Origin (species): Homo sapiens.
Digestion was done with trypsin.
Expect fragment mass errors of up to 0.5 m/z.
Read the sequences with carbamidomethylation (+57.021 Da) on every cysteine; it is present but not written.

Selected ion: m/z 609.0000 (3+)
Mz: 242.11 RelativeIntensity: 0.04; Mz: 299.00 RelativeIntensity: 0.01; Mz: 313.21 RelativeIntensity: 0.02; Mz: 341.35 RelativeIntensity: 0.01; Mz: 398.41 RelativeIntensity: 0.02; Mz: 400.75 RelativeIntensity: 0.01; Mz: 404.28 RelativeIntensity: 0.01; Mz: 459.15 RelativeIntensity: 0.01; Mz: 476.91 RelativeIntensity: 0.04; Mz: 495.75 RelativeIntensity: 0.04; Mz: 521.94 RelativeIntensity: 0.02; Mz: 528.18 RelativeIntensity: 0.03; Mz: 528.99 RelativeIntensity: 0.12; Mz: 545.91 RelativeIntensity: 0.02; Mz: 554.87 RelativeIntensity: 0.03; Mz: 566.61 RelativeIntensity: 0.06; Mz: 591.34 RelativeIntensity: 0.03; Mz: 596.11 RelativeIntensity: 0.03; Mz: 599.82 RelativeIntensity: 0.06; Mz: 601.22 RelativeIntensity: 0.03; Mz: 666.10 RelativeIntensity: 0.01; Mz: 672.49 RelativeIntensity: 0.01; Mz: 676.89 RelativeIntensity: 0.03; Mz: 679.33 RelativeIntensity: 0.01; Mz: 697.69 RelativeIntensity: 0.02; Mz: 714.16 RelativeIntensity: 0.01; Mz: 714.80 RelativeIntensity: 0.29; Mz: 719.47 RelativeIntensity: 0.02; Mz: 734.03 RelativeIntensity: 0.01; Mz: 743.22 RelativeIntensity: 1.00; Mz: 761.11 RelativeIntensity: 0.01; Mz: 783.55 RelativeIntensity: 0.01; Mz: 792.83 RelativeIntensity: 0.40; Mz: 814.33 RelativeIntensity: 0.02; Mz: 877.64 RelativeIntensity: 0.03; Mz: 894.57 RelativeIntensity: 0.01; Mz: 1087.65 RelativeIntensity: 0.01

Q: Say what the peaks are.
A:
b3: 242.11
b5: 398.41
y12 3+: 476.91
y9 2+: 528.18
y14 3+: 528.99
y15 3+: 566.61
y12 2+: 714.80
y13 2+: 743.22
y14 2+: 792.83
y16 2+: 877.64

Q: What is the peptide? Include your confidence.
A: AGLVGPEFHEKLLSAEK (confident)

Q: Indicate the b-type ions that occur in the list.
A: b3 and b5.

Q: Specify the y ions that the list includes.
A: y9, y12, y13, y14, y15 and y16.

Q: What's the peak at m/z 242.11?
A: The m/z 242.11 peak is b3, meaning the first 3 residues (AGL), charge 1+.